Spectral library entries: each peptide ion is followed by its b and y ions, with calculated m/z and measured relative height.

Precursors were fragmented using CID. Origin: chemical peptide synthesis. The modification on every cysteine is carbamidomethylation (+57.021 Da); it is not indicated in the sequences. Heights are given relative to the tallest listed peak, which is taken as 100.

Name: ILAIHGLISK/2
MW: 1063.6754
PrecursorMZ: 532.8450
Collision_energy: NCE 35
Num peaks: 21
227.175 27 b2
234.145 8 y2
259.171 2 y5^2+
298.213 31 b3
327.700 13 y6^2+
347.229 5 y3
384.242 8 y7^2+
411.297 9 b4
419.761 100 y8^2+
460.313 3 y4
476.303 37 y9^2+
517.334 35 y5
548.355 16 b5
605.377 5 b6
654.393 67 y6
718.461 8 b7
767.477 29 y7
831.545 16 b8
838.515 99 y8
918.577 7 b9
951.599 3 y9

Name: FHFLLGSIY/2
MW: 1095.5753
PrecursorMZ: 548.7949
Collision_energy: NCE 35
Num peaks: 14
182.081 50 y1
285.135 6 b2
295.165 20 y2
382.197 4 y3
401.716 5 b7^2+
432.203 7 b3
439.219 17 y4
458.258 35 b8^2+
658.371 33 b5
665.387 2 y6
715.393 9 b6
802.425 35 b7
812.455 4 y7
915.509 100 b8

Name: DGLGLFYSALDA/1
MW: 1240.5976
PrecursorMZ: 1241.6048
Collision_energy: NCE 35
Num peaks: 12
603.314 7 b6
639.298 11 y6
766.377 25 b7
786.367 13 y7
853.409 17 b8
899.451 7 y8
924.446 49 b9
956.472 6 y9
1037.530 100 b10
1069.556 5 y10
1126.578 3 y11
1152.557 92 b11

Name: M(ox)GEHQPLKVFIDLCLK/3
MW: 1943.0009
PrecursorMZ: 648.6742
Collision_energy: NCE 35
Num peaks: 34
205.064 2 b2
260.197 5 y2
324.673 2 y5^2+
334.107 5 b3
381.215 3 y6^2+
405.184 5 b7^2+
420.228 12 y3
454.749 5 y7^2+
469.232 17 b8^2+
471.166 10 b4
504.283 16 y8^2+
518.766 71 b9^2+
533.312 43 y4
568.331 22 y9^2+
592.300 36 b10^2+
599.224 29 b5
624.873 10 y10^2+
673.399 24 y11^2+
696.277 9 b6
706.356 36 b12^2+
737.429 12 y12^2+
761.423 67 y6
762.898 34 b13^2+
805.958 34 y13^2+
809.361 83 b7
842.913 14 b14^2+
870.479 9 y14^2+
899.455 16 b15^2+
908.491 100 y7
937.456 22 b8
1007.559 48 y8
1036.524 3 b9
1135.654 5 y9
1345.791 2 y11

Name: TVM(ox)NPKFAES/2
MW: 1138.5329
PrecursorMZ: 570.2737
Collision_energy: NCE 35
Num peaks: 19
201.123 9 b2
235.092 9 y2
339.676 2 y6^2+
348.159 13 b3
417.713 4 b7^2+
453.198 8 y4
462.202 22 b4
470.216 38 y8^2+
517.752 100 b9^2+
519.750 3 y9^2+
559.254 2 b5
581.293 2 y5
678.346 16 y6
687.349 6 b6
792.389 10 y7
834.418 11 b7
905.455 17 b8
939.424 24 y8
1034.498 11 b9

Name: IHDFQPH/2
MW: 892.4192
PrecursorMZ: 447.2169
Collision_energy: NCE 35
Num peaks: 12
156.077 5 y1
251.150 60 b2
253.130 25 y2
366.177 12 b3
381.188 4 y3
390.675 100 y6^2+
513.246 2 b4
528.257 16 y4
641.304 17 b5
643.283 90 y5
738.357 5 b6
780.342 2 y6

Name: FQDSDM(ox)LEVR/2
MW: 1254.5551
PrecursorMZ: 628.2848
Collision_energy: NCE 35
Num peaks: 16
274.187 10 y2
276.134 23 b2
391.161 8 b3
403.230 8 y3
478.193 2 b4
516.314 6 y4
554.751 8 y9^2+
593.220 6 b5
663.349 9 y5
740.256 2 b6
778.376 8 y6
853.340 3 b7
865.408 21 y7
980.435 100 y8
982.382 9 b8
1081.451 5 b9

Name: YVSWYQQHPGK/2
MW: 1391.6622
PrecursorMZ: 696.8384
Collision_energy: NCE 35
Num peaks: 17
263.139 8 b2
283.656 2 y5^2+
301.187 28 y3
350.171 5 b3
429.217 2 y7^2+
438.246 8 y4
522.257 9 y8^2+
536.250 2 b4
566.305 100 y5
615.307 7 y10^2+
827.372 2 b6
857.426 40 y7
955.431 4 b7
1043.506 14 y8
1092.490 32 b8
1130.538 36 y9
1246.564 2 b10

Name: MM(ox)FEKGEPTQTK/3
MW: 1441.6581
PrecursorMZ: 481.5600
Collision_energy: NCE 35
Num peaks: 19
248.160 2 y2
279.083 10 b2
287.663 20 y5^2+
370.659 1 b6^2+
376.219 1 y3
380.695 2 y7^2+
426.152 8 b3
435.180 23 b7^2+
444.743 9 y8^2+
509.264 3 y9^2+
555.194 4 b4
574.320 46 y5
582.798 100 y10^2+
598.260 2 b10^2+
648.784 3 b11^2+
656.316 35 y11^2+
683.289 2 b5
760.384 4 y7
869.353 5 b7